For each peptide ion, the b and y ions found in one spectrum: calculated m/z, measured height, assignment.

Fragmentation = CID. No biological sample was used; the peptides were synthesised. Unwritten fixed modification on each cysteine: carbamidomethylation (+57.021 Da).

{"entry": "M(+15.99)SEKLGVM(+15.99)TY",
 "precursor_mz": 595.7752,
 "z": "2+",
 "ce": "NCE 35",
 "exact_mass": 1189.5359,
 "mz": [182.081, 235.075, 283.129, 364.117, 414.220, 430.164, 454.714, 492.212, 505.238, 529.233, 605.296, 662.318, 699.338, 761.386, 827.433, 908.422, 956.476, 1009.469, 1043.508],
 "i": [0.100, 0.200, 0.650, 0.250, 0.200, 0.500, 0.400, 0.200, 0.800, 0.100, 0.300, 0.150, 0.250, 0.850, 0.350, 1.000, 0.250, 0.100, 0.050],
 "label": ["y1", "b2", "y2", "b3", "y7^2", "y3", "b8^2", "b4", "b9^2", "y4", "b5", "b6", "y6", "b7", "y7", "b8", "y8", "b9", "y9"]}

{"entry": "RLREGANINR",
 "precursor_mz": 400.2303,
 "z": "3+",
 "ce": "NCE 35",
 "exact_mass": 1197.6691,
 "mz": [175.119, 213.650, 270.192, 278.172, 289.162, 306.682, 342.201, 455.764, 465.249, 512.786, 516.289, 521.791, 587.326, 644.347, 773.390],
 "i": [0.556, 0.259, 0.185, 0.259, 0.444, 0.148, 0.222, 0.593, 0.222, 0.926, 0.407, 1.000, 0.074, 0.222, 0.074],
 "label": ["y1", "b3^2", "b2", "b4^2", "y2", "b5^2", "b6^2", "b8^2", "y8^2", "b9^2", "y4", "y9^2", "y5", "y6", "y7"]}

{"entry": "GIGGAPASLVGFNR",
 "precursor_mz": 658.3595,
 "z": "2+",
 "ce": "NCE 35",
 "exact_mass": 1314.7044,
 "mz": [289.162, 356.193, 436.230, 480.767, 493.252, 516.285, 524.283, 544.796, 573.307, 592.320, 611.315, 705.404, 724.399, 792.436, 823.467, 863.473, 880.489, 960.526, 1027.557, 1031.563, 1145.606],
 "i": [0.030, 0.160, 0.030, 0.230, 0.210, 0.040, 0.030, 0.010, 0.160, 0.120, 0.010, 0.050, 0.040, 0.090, 0.090, 0.030, 0.020, 1.000, 0.020, 0.020, 0.040],
 "label": ["y2", "b5", "y3", "y9^2", "y4", "y10^2", "b7", "y11^2", "y12^2", "y5", "b8", "y6", "b9", "y7", "b10", "y8", "b11", "y9", "b12", "y10", "y12"]}

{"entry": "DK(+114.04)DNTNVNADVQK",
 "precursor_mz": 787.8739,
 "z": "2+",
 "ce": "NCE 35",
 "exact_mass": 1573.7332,
 "mz": [275.171, 358.172, 374.240, 473.199, 489.267, 543.744, 551.778, 560.304, 587.242, 601.258, 609.291, 650.792, 674.347, 688.290, 714.821, 730.360, 773.415, 802.333, 887.458, 901.401, 988.506, 1015.444, 1086.481, 1102.549, 1201.508, 1217.576, 1300.576, 1428.635],
 "i": [0.090, 0.150, 0.240, 0.180, 0.350, 0.010, 0.020, 0.250, 0.070, 0.010, 0.010, 0.020, 1.000, 0.100, 0.020, 0.220, 0.330, 0.050, 0.440, 0.310, 0.320, 0.070, 0.170, 0.350, 0.200, 0.570, 0.140, 0.110],
 "label": ["y2", "b2", "y3", "b3", "y4", "b9^2", "y10^2", "y5", "b4", "b10^2", "y11^2", "b11^2", "y6", "b5", "b12^2", "y12^2", "y7", "b6", "y8", "b7", "y9", "b8", "b9", "y10", "b10", "y11", "b11", "b12"]}

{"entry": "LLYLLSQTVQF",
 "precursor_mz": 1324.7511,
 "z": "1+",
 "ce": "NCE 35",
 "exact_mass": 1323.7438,
 "mz": [390.239, 494.261, 503.323, 616.407, 622.320, 703.439, 709.352, 822.436, 831.497, 932.545, 935.520, 1031.614, 1098.583, 1159.672, 1211.667],
 "i": [0.023, 0.023, 0.045, 0.068, 0.068, 0.068, 0.114, 0.034, 0.182, 0.284, 0.034, 0.523, 0.080, 1.000, 0.011],
 "label": ["b3", "y4", "b4", "b5", "y5", "b6", "y6", "y7", "b7", "b8", "y8", "b9", "y9", "b10", "y10"]}

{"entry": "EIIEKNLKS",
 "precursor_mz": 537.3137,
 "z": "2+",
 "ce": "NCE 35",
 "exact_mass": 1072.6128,
 "mz": [234.145, 243.134, 347.229, 356.218, 359.708, 364.203, 416.250, 461.272, 472.792, 484.792, 485.261, 589.367, 613.356, 718.409, 727.398, 831.493, 840.483, 968.578],
 "i": [0.074, 0.204, 0.019, 0.111, 0.019, 0.185, 0.278, 0.130, 0.222, 1.000, 0.611, 0.167, 0.333, 0.333, 0.130, 0.481, 0.204, 0.019],
 "label": ["y2", "b2", "y3", "b3", "y6^2", "b6^2", "y7^2", "y4", "y8^2", "b8^2", "b4", "y5", "b5", "y6", "b6", "y7", "b7", "b8"]}

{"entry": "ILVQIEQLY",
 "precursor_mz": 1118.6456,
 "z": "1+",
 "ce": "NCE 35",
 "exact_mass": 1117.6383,
 "mz": [454.302, 552.266, 567.386, 665.350, 696.429, 793.409, 824.488, 892.477, 937.572],
 "i": [0.040, 0.010, 0.100, 0.020, 0.150, 0.040, 0.440, 0.070, 1.000],
 "label": ["b4", "y4", "b5", "y5", "b6", "y6", "b7", "y7", "b8"]}